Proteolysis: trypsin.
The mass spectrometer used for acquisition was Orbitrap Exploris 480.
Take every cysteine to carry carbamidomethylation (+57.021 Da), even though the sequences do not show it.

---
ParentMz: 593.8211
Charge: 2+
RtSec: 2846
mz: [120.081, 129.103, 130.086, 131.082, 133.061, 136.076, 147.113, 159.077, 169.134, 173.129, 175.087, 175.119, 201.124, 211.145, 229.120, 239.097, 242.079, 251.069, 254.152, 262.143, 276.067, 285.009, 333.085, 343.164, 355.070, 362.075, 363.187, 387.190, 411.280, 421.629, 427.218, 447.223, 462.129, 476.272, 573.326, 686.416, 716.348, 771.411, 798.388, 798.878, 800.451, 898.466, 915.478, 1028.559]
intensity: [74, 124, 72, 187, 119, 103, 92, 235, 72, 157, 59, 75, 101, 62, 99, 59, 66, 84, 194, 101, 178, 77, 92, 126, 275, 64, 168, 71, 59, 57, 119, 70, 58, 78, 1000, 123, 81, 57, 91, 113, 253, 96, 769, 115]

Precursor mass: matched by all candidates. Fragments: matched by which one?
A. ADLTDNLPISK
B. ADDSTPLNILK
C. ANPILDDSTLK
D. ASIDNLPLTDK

D fits best. Matching b and y ions: 1 for A, 1 for B, 1 for C and 11 for D.

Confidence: near certain
Assigned peaks: 573.326 y5 | 915.478 y8 | 800.451 y7 | 159.077 b2 | 254.152 b3-H2O | 131.082 a2 | 363.187 y3 | 173.129 int SI-CO | 343.164 int IDN | 129.103 y1-H2O | 686.416 y6 | 427.218 int PLTD | 1028.559 y9 | 262.143 y2 | 201.124 int SI | 229.120 int ID | 147.113 y1 | 476.272 y4 | 130.086 y1-NH3 | 387.190 b4 | 211.145 int LP